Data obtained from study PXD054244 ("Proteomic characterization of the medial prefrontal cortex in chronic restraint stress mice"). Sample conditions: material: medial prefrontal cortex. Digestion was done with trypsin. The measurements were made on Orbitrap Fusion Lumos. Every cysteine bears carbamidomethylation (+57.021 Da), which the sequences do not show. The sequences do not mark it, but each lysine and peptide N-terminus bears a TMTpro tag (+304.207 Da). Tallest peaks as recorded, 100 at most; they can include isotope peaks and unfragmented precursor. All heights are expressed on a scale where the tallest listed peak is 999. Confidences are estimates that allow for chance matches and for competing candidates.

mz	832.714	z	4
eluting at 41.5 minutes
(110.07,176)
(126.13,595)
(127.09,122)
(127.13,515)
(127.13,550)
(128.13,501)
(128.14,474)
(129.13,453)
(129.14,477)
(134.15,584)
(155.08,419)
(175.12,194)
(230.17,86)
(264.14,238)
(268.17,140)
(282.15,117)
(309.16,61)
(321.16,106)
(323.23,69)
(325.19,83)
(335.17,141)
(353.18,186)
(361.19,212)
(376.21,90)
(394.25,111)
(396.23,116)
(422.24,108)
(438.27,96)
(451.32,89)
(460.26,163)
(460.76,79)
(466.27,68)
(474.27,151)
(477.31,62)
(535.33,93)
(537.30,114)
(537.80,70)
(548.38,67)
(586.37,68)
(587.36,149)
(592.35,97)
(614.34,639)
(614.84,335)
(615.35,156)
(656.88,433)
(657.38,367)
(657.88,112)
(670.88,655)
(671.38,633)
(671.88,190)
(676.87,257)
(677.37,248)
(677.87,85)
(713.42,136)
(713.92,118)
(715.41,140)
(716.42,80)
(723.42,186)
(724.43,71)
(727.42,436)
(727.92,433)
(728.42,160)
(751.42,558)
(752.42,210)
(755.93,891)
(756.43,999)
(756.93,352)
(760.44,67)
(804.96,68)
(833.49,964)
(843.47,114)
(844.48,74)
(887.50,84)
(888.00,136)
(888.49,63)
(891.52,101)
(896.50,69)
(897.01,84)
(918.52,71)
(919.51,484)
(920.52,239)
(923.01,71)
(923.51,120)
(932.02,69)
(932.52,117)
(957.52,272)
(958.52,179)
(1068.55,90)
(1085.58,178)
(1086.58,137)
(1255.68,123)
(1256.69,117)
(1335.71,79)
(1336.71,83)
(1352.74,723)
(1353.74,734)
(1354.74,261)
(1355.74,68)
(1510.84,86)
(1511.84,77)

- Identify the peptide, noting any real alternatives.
  ATHHPAPGPGLLGPPSAIPGLQNQQLLGER [near certain]

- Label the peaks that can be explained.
    110.07 imm. H
  126.13 reporter
  127.09 internal PG-CO
  127.13 reporter
  127.13 reporter
  128.13 reporter
  128.14 reporter
  129.13 reporter
  129.14 reporter
  134.15 reporter
  155.08 internal PG
  175.12 y1
  264.14 internal PPS-H2O
  268.17 internal PGL
  282.15 internal PPS
  309.16 internal PGPG
  325.19 internal GPGL
  353.18 internal PPSA
  361.19 y3
  396.23 internal PGLQ
  422.24 y7++
  438.27 internal PGLLG
  460.26 b6++
  460.76 b6++ iso1
  466.27 internal PPSAI
  474.27 y4
  535.33 internal PGPGLL
  537.30 b8++
  537.80 b8++ iso1
  586.37 a3
  587.36 y5
  670.88 b11++
  671.38 b11++ iso1
  671.88 b11++ iso2
  676.87 y12++
  677.37 y12++ iso1
  677.87 y12++ iso2
  715.41 y6
  716.42 y6 iso1
  723.42 a4
  724.43 a4 iso1
  727.42 b12++
  727.92 b12++ iso1
  728.42 b12++ iso2
  751.42 b4
  752.42 b4 iso1
  755.93 b13++
  756.43 b13++ iso1
  756.93 b13++ iso2
  843.47 y7
  844.48 y7 iso1
  887.50 b16-H2O++
  888.00 b16-H2O++ iso1
  888.49 b16-H2O++ iso2
  891.52 a6
  896.50 b16++
  897.01 b16++ iso1
  919.51 b6
  920.52 b6 iso1
  923.01 b17-H2O++
  923.51 b17-H2O++ iso1
  932.02 b17++
  932.52 b17++ iso1
  957.52 y8
  958.52 y8 iso1
  1068.55 y9-NH3
  1085.58 y9
  1086.58 y9 iso1
  1255.68 y11
  1256.69 y11 iso1
  1335.71 y12-NH3
  1336.71 y12-NH3 iso1
  1352.74 y12
  1353.74 y12 iso1
  1354.74 y12 iso2
  1355.74 y12 iso3

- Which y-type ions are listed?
  y1, y3, y4, y5, y6, y7, y8, y9, y11 and y12.

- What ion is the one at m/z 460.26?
  m/z 460.26 is labelled b6++, which refers to the first 6 residues (ATHHPA), charge 2+.

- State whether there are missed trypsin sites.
  Missed cleavages: none.

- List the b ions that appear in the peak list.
  b4, b6, b8, b11, b12, b13, b16 and b17.